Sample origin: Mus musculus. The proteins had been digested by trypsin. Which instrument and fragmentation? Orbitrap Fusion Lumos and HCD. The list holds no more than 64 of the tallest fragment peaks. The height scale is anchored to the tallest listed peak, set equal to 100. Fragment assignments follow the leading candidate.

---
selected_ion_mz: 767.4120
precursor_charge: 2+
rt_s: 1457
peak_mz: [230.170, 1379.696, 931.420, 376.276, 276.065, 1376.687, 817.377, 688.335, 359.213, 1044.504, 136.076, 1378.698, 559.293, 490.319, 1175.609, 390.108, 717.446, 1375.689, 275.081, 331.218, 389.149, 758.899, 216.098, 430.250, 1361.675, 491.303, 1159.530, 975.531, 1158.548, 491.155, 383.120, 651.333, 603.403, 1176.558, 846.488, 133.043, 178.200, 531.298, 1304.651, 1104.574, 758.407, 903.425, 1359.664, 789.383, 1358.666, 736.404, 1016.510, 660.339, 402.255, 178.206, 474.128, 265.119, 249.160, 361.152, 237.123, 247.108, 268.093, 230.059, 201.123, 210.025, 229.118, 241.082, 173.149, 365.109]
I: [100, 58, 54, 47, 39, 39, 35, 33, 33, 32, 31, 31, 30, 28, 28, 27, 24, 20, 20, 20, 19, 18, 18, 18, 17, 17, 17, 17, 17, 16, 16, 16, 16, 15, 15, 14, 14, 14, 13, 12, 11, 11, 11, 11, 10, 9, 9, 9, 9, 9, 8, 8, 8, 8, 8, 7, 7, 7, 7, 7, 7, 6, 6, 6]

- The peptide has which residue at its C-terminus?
  K, that is, lysine.

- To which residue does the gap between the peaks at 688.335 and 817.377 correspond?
  The two peaks differ by 129.042; this matches glutamate (E), residue mass 129.043.

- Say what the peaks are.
  376.276 y1 +K[+229.1629] | 490.319 y2 +N | 603.403 y3 +L | 717.446 y4 +N | 846.488 y5 +E | 975.531 y6 +E | 1104.574 y7 +E | 1175.609 y8 +A | 359.213 b1 +[+229.1629]-E | 430.250 b2 +A | 559.293 b3 +E | 688.335 b4 +E | 817.377 b5 +E | 931.420 b6 +N | 1044.504 b7 +L | 1158.548 b8 +N | 331.218 a1 | 402.255 a2 | 531.298 a3 | 660.339 a4 | 789.383 a5 | 903.425 a6 | 1016.510 a7 | 758.407 precursor-H2O++ | 758.899 precursor-NH3++ | 230.170 intact tag

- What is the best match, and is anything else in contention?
  1. [+229.1629]-EAEEENLNK[+229.1629], probability 0.99